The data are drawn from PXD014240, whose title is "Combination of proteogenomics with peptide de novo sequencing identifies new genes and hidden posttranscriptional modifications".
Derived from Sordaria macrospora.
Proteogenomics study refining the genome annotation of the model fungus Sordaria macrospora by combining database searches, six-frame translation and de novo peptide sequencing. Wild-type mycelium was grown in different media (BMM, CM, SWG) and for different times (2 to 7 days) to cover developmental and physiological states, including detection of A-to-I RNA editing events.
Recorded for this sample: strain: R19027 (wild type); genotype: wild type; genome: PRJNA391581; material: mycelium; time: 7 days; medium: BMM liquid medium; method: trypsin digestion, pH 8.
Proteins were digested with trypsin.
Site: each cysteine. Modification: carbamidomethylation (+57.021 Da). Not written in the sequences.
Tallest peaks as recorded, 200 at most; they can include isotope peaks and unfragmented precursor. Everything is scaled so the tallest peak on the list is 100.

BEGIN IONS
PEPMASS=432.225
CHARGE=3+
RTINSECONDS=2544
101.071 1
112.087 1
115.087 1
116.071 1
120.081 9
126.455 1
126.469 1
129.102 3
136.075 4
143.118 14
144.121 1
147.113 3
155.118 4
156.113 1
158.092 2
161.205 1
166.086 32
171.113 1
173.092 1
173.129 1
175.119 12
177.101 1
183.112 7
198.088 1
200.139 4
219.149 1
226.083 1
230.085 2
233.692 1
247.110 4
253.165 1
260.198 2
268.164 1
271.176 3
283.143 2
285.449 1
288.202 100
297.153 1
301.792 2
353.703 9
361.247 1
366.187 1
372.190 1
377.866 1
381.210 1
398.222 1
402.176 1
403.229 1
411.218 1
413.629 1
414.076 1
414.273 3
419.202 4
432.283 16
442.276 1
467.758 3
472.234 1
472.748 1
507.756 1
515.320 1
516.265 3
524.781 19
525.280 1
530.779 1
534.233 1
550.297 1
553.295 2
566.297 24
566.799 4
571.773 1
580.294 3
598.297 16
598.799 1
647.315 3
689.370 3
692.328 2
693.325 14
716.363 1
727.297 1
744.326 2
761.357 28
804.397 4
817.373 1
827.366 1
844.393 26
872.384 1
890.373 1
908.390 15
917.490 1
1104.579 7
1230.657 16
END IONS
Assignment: VM(+15.99)NLDRFDLR, probability 0.99
Molecular formula: C55H91N17O17S
Calculated monoisotopic mass: 1293.6500 Da
Matched intensity: 49%
Bond coverage: 9 of 9
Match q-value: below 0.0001
From protein: Catalase-peroxidase (katG, A0A8S8ZXI8)
Protein positions: 696-705
Species: Sordaria macrospora
Labelled peaks: 112.087 = immonium R-NH3; 120.081 = immonium F; 158.092 = y1-NH3+; 175.119 = y1+; 183.112 = b2-CH4SO+; 247.110 = b2+; 271.176 = y2-NH3+; 288.202 = y2+; 297.153 = b3-CH4SO+; 353.703 = y5++; 403.229 = y3+; 411.218 = y6++; 419.202 = internal DRF; 467.758 = y7++; 516.265 = y8-NH3++; 524.781 = y8++; 525.280 = y8++ 13C; 534.233 = internal DRFD; 550.297 = y4+; 566.297 = y9-CH4SO++; 566.799 = y9-CH4SO++ 13C; 598.297 = y9++; 598.799 = y9++ 13C; 689.370 = y5-NH3+; 804.397 = y6-NH3+; 917.490 = y7-NH3+